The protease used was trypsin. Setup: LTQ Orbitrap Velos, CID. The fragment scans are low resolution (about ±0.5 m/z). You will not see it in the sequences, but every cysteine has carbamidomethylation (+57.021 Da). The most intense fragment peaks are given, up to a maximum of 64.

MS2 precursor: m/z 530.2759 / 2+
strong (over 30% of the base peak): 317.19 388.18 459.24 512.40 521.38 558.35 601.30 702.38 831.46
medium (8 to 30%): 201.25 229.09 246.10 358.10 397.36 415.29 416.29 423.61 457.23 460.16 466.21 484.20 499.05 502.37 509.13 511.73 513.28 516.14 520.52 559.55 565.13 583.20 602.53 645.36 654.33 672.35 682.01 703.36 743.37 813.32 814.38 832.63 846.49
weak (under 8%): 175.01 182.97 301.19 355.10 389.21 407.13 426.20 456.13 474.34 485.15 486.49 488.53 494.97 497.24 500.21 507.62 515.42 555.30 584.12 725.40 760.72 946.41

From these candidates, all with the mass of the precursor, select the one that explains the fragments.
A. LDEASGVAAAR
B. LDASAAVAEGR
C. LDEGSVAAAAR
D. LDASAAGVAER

The answer is C. Looking at matched b and y ions, we get 14 for A, 8 for B, 19 for C and 9 for D.

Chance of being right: 0.99
Fragment assignments: 459.24 y5, 521.38 p-H2O²⁺, 702.38 y8, 831.46 y9, 558.35 y6, 388.18 y4, 601.30 b6, 317.19 y3, 583.20 b6-H2O, 229.09 b2, 460.16 y5 M+1, 645.36 y7, 358.10 b3, 832.63 y9 M+1, 246.10 y2, 416.29 y9²⁺, 672.35 b7, 814.38 b9, 743.37 b8, 484.20 b5-H2O, 415.29 b4, 703.36 y8 M+1, 654.33 b7-H2O, 201.25 a2, 725.40 b8-H2O, 946.41 y10, 175.01 y1, 389.21 y4 M+1, 584.12 b6-H2O M+1